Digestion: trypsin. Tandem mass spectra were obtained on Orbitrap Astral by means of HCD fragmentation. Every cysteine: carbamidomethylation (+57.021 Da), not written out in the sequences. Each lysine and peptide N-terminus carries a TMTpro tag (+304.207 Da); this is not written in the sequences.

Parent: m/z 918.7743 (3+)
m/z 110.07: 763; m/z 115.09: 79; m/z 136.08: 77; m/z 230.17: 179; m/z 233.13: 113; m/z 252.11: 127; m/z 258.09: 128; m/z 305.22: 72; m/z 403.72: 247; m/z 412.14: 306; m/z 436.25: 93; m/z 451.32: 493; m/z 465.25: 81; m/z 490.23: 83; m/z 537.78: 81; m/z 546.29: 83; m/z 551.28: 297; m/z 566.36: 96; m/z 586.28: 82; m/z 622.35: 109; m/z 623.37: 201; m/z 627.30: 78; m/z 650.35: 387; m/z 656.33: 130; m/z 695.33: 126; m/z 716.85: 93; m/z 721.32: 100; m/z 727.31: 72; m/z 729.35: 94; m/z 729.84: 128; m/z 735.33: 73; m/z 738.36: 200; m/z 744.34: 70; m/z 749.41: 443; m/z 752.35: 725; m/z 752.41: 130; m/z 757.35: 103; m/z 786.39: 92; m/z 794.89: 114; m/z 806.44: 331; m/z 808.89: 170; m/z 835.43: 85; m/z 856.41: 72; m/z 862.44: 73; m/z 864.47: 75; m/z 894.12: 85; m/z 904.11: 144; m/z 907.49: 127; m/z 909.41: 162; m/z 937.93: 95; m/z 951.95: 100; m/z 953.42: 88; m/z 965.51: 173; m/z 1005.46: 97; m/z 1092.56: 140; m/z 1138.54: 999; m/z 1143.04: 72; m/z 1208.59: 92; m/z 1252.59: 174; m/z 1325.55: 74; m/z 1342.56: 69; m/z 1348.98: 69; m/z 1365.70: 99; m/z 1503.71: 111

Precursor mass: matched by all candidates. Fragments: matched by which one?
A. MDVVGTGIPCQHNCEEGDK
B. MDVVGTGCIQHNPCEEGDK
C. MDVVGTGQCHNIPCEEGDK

MDVVGTGQCHNIPCEEGDK (C).

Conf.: 0.99
Ion assignments: 110.07 is Imm-H, 252.11 is internal HN, 258.09 is internal PC, 412.14 is internal CHN, 436.25 is b1, 451.32 is y1, 551.28 is b2, 566.36 is y2, 622.35 is a3, 623.37 is y3, 650.35 is b3, 695.33 is b10++, 749.41 is b4, 752.35 is b11++, 752.41 is y4, 806.44 is b5, 808.89 is b12++, 907.49 is b6, 1092.56 is b8, 1138.54 is y7, 1252.59 is b9, 1503.71 is b11